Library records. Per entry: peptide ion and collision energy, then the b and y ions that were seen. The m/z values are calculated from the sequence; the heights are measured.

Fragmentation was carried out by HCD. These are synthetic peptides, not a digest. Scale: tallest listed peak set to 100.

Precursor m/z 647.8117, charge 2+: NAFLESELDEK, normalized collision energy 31
147.113;60 <y1>,
186.087;100 <b2>,
276.155;35 <y2>,
317.158;1 <y5++>,
333.156;96 <b3>,
391.182;45 <y3>,
504.266;39 <y4>,
590.790;3 <y10++>,
633.309;17 <y5>,
662.314;7 <b6>,
720.341;53 <y6>,
791.357;1 <b7>,
849.384;74 <y7>,
962.468;68 <y8>,
1019.468;1 <b9>,
1109.536;58 <y9>

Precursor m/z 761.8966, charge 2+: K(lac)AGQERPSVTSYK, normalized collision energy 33
147.113;100 <y1>,
272.160;49 <b2>,
310.176;46 <y2>,
329.182;18 <b3>,
397.208;49 <y3>,
463.738;11 <b8++>,
498.256;24 <y4>,
513.272;14 <b9++>,
742.384;20 <b6>,
781.409;25 <y7>,
1025.537;42 <b9>,
1126.585;31 <b10>,
1213.617;42 <b11>,
1251.633;44 <y11>,
1322.670;20 <y12>,
1376.680;40 <b12>

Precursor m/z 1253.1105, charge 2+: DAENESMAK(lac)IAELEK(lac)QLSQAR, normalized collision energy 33
175.119;15 <y1>,
187.071;8 <b2>,
246.156;11 <y2>,
316.114;6 <b3>,
374.215;11 <y3>,
430.157;6 <b4>,
461.247;27 <y4>,
559.199;13 <b5>,
574.331;17 <y5>,
646.231;8 <b6>,
702.389;20 <y6>,
777.272;6 <b7>,
848.309;9 <b8>,
902.505;37 <y7>,
1031.548;34 <y8>,
1048.425;8 <b9>,
1144.632;32 <y9>,
1161.509;3 <b10>,
1273.675;33 <y10>,
1344.712;100 <y11>,
1457.796;59 <y12>,
1657.912;31 <y13>,
1728.949;25 <y14>,
1859.990;7 <y15>,
1947.022;5 <y16>